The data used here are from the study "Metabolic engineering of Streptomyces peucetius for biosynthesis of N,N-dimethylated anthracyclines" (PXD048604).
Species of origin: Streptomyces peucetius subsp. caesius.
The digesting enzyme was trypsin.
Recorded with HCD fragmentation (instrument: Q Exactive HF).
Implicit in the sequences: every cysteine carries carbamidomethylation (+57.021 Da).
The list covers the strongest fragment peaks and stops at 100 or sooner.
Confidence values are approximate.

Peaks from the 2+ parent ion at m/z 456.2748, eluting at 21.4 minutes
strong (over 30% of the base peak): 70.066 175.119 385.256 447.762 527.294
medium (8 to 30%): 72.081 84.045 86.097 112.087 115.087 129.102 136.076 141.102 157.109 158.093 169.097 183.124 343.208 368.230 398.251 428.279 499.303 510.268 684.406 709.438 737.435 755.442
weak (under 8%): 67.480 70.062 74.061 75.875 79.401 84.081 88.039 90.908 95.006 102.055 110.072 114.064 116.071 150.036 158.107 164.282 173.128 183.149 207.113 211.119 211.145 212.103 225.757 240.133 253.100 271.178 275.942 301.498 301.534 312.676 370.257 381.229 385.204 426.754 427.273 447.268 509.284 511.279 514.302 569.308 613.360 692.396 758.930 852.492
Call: RAAVEPLR (0.99)
Mass error: +0.2 ppm; Backbone bonds with an ion: 6 of 7; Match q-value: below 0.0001; Protein: Chaperonin GroEL (groL, A0ABY6IDB0); Order not fixed by the main ion series: A3-V4
Fragment matches: 70.066 (imm(P)), 72.081 (imm(V)), 84.045 (imm(E-H2O)), 86.097 (imm(L/I)), 102.055 (imm(E)), 112.087 (imm(R-NH3)), 157.109 (y1-H2O), 158.093 (y1-NH3), 175.119 (y1), 183.149 (internal-PL-CO), 211.119 (b2-NH3), 211.145 (internal-PL), 271.178 (y2-NH3), 312.676 (b6(2+)), 368.230 (y3-NH3), 370.257 (a4), 381.229 (b4-NH3), 385.256 (y3), 398.251 (b4), 447.268 (parent-H2O(2+)), 447.762 (parent-NH3(2+)), 499.303 (a5), 509.284 (b5-H2O), 510.268 (b5-NH3), 514.302 (y4), 527.294 (b5), 684.406 (y6), 709.438 (a7), 737.435 (b7), 755.442 (y7)